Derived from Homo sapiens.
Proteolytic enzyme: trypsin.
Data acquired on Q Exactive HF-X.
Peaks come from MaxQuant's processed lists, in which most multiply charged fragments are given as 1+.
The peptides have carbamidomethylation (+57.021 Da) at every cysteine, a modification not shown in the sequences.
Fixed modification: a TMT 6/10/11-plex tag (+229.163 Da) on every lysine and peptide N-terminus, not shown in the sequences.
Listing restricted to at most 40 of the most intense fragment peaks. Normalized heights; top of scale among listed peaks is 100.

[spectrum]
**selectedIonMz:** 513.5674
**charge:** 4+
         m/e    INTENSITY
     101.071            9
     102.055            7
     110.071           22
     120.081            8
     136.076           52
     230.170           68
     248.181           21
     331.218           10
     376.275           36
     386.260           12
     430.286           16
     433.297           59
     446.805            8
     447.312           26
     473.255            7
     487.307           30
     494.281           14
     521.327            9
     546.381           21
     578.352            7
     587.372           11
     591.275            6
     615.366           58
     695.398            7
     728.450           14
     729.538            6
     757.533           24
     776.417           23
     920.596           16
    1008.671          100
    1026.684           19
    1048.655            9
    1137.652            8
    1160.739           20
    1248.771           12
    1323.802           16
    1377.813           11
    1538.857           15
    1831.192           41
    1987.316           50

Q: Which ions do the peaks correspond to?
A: 376.275 (y1 +K) | 433.297 (y2 +G) | 546.381 (y3 +L) | 1160.739 (y6 +KEQ) | 1323.802 (y7 +Y) | 331.218 (b1 +T) | 430.286 (b2 +V) | 487.307 (b3 +G) | 615.366 (b4 +Q) | 728.450 (b5 +L) | 1248.771 (b7 +YK) | 1377.813 (b8 +E) | 587.372 (a4) | 101.071 (immonium Q) | 102.055 (immonium E) | 136.076 (immonium Y) | 230.170 (tag ion)

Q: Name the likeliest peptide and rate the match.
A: TVGQLYKEQLGK, 99%

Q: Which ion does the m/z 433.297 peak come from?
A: The peak at m/z 433.297 belongs to y2, i.e. the last 2 residues (GK), charge 1+.

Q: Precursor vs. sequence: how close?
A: Calculation gives m/z 513.5672, hence an error of +0.5 ppm.

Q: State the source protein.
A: Myosin-11 (MYH11, P35749), residues 652 to 663.